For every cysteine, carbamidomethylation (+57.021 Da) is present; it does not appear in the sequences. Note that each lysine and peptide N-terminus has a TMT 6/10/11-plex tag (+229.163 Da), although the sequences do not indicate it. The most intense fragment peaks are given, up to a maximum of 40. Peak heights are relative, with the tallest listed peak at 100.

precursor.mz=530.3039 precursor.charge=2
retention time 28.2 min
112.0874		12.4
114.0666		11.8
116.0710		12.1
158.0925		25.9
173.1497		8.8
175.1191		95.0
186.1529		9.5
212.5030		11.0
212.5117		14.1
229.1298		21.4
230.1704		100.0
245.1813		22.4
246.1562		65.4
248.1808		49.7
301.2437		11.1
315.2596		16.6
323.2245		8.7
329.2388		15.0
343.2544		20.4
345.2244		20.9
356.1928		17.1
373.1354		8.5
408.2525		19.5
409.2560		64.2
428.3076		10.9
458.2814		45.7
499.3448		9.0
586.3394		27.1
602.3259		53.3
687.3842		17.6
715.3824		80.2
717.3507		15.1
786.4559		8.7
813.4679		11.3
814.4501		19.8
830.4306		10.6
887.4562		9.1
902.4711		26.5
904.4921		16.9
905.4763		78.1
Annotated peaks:
112.0874 → immonium R-NH3
158.0925 → y1-NH3
175.1191 → y1
229.1298 → y2-NH3
230.1704 → whole tag
246.1562 → y2
315.2596 → a1
343.2544 → b1
345.2244 → y3
373.1354 → internal DQE
458.2814 → b2
586.3394 → b3
602.3259 → y5
687.3842 → a4
715.3824 → b4
717.3507 → y6
786.4559 → a5
814.4501 → b5
Candidate sequences: {"LDQEVAR": 0.99}
Calculated mass: 1058.5923 Da
Intensity explained: 59%
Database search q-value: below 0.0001
Neutral mass: 1058.593 Da

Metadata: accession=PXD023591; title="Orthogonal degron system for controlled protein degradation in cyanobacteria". The sample was prepared from Synechococcus elongatus PCC 7942 = FACHB-805. Acetone precipitation, TFE-assisted reduction/alkylation, trypsin/LysC digestion, C18 StageTip cleanup, TMT labelling and pooling; nanoLC C18 125-min gradient on Q Exactive HF-X, top-15 HCD DDA. Experimental condition: strain: PCC 7942; method: TMT labelling, nanoLC-MS/MS Q Exactive HF-X, HCD DDA; mixed conditions: uninduced, 2 h induced, 4 h induced degron system (3 replicates each). The protease used was trypsin.